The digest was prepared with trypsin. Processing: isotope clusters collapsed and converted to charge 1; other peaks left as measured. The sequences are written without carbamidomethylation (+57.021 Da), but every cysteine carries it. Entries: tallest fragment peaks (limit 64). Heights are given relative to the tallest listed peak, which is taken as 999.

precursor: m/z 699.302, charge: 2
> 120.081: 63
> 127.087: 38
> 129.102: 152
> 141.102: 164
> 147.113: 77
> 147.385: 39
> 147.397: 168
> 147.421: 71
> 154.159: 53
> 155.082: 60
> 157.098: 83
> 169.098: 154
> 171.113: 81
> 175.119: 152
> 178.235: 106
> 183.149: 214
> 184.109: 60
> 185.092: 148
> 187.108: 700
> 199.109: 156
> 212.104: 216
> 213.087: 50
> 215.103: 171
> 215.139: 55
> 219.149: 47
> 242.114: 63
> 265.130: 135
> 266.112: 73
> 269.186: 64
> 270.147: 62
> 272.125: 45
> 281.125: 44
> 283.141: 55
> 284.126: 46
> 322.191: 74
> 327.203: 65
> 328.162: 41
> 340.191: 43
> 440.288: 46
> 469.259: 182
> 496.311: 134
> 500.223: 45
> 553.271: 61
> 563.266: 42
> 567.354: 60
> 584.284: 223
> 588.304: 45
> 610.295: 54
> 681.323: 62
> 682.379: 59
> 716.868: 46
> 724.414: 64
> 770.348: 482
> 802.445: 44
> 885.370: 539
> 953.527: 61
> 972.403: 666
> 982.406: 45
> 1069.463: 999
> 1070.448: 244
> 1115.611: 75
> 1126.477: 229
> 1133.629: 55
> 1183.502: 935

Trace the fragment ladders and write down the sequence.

Charge 2+ and m/z 699.302 put the neutral mass of the precursor at 1396.589 Da.

y series, read from the C-terminus, starting from water plus a proton (19.018):
y1 175.119: +156.101 = R
y2 322.191: +147.072 = F
y3 469.259: +147.068 = F
y4 584.284: +115.025 = D
y? 770.348: +186.064 = a mass that would fit W, or A + D, or E + G
y? 885.370: +115.022 = D
y? 972.403: +87.033 = S
y? 1069.463: +97.060 = P
y? 1126.477: +57.014 = G
y? 1183.502: +57.025 = G
From the last y ion up to MH+: 214.09 = a mass that would fit D + V

From the N-terminus, the b series, with one proton (1.007) as its origin:
b2 215.103: +214.096 = a mass that would fit D + V
b3 272.125: +57.022 = G

From these steps alone: {214.096}GGPSD{186.064}DFFR.

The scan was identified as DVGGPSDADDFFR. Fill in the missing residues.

214.096: DV, 214.095 by calculation
186.064: AD, 186.064 by calculation
Its calculated mass is 1396.590 Da, and the precursor gives 1396.589.

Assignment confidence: 0.99
Fragment annotation: [(120.08, "immonium F"), (127.09, "internal GP-CO"), (129.10, "internal VG-CO"), (155.08, "internal GP"), (157.10, "internal VG"), (175.12, "y1"), (185.09, "internal PS"), (187.11, "a2"), (212.10, "internal GGP"), (215.10, "b2"), (242.11, "internal GPS"), (272.13, "b3"), (322.19, "y2"), (469.26, "y3"), (584.28, "y4"), (770.35, "y6"), (885.37, "y7"), (972.40, "y8"), (1069.46, "y9"), (1126.48, "y10"), (1183.50, "y11")]